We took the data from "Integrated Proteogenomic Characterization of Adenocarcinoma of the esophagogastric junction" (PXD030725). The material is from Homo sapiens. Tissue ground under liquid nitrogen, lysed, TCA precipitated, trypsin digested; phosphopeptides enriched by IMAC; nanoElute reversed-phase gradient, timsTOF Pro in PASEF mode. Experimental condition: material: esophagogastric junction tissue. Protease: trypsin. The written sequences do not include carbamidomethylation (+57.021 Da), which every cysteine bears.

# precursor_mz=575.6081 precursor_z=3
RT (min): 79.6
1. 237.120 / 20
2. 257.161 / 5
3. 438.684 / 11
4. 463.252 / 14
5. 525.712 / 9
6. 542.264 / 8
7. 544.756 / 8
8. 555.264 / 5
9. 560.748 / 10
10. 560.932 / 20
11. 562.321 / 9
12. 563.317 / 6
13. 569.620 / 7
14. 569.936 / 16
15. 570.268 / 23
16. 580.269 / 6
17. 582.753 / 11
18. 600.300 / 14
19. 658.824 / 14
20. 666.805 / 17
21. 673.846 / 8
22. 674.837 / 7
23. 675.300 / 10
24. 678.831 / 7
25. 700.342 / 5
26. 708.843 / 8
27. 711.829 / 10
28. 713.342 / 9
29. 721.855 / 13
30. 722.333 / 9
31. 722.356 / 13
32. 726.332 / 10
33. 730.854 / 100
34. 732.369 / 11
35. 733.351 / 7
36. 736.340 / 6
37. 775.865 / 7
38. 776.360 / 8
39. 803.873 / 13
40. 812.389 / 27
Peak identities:
| m/z | ion |
|---|---|
| 463.252 | y4 |
| 562.321 | y5 |
| 600.300 | y10 2+ |
| 673.846 | y11 2+ |
| 730.854 | y12 2+ |
| 812.389 | y13 2+ |
| 257.161 | y2-H2O |
| 721.855 | y12-H2O 2+ |
| 722.356 | y12-NH3 2+ |
| 803.873 | y13-NH3 2+ |
| 237.120 | a2 |
| 569.936 | precursor-NH3 3+ |
| 570.268 | precursor-NH3 3+ iso1 |
Best hit: TYNFLPEFLVSTQK with a calcium ion in place of two protons (+37.947 Da); the site is not settled
P(correct): 0.40
Neutral mass: 1723.802 Da